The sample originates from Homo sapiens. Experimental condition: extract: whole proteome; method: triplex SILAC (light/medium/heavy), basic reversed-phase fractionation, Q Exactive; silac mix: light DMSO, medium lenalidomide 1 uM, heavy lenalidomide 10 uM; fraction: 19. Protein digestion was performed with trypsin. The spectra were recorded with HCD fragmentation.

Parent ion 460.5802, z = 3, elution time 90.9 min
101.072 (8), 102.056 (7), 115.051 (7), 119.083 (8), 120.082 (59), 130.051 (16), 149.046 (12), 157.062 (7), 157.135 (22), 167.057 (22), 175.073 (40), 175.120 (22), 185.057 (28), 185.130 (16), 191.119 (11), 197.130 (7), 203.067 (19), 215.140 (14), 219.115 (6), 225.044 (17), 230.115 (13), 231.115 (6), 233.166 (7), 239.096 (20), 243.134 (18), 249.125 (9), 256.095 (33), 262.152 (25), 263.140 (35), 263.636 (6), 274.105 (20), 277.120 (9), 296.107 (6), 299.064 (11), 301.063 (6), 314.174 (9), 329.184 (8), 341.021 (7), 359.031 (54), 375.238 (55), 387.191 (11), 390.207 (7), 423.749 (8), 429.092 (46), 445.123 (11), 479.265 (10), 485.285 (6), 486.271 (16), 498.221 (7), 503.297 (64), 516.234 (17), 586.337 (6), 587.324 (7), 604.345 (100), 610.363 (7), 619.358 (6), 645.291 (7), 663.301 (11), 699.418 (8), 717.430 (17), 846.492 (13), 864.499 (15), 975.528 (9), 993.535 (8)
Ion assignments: 175.120 is y1; 262.152 is y2; 375.238 is y3; 503.297 is y4; 604.345 is y5; 717.430 is y6; 864.499 is y7; 993.535 is y8; 203.067 is b2; 274.105 is b3; 387.191 is b4; 516.234 is b5; 663.301 is b6; 485.285 is y4-H2O; 486.271 is y4-NH3; 586.337 is y5-H2O; 587.324 is y5-NH3; 699.418 is y6-H2O; 846.492 is y7-H2O; 423.749 is y7-H2O++; 975.528 is y8-H2O; 185.057 is b2-H2O; 256.095 is b3-H2O; 498.221 is b5-H2O; 645.291 is b6-H2O; 175.073 is a2; 157.135 is internal AL-CO; 185.130 is internal AL; 197.130 is internal LT-H2O; 215.140 is internal LT; 230.115 is internal TQ; 243.134 is internal LE; 249.125 is internal EF-CO; 277.120 is internal EF; 314.174 is internal ALE; 329.184 is internal QLS; 390.207 is internal LEF; 101.072 is immonium Q; 102.056 is immonium E; 120.082 is immonium F
Rank 1: DSALEFLTQLSR
Chance of being right: 99%
Also possible: none in contention
Elemental formula: C60H98N16O21
Calculated mass: 1378.7092 Da
Explained intensity: 69%
Bond coverage: 10 of 11
Precursor neutral mass: 1378.719 Da